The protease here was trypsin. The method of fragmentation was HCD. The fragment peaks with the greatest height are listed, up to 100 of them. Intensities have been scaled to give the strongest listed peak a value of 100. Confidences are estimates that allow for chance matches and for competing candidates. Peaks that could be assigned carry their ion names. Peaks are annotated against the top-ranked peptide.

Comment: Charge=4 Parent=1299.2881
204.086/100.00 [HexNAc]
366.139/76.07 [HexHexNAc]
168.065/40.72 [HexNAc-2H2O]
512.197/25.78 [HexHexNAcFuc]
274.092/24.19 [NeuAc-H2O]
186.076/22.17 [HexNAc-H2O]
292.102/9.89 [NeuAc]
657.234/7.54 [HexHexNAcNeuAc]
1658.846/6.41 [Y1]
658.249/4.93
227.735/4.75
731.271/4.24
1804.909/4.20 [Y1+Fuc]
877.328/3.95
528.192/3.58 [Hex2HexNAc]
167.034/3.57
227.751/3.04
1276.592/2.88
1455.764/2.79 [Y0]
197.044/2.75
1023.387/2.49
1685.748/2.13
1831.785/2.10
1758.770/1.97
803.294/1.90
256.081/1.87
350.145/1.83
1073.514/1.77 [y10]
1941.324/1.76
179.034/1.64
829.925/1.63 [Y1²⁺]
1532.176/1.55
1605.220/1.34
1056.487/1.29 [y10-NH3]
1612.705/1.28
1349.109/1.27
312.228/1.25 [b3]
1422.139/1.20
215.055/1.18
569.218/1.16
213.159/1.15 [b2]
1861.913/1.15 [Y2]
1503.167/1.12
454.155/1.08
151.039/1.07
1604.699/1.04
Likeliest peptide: VLVAPPSEEANTTK with an N-glycan of about 3738 Da, composition not settled
Probability: 90%
Precursor neutral mass: 5193.123 Da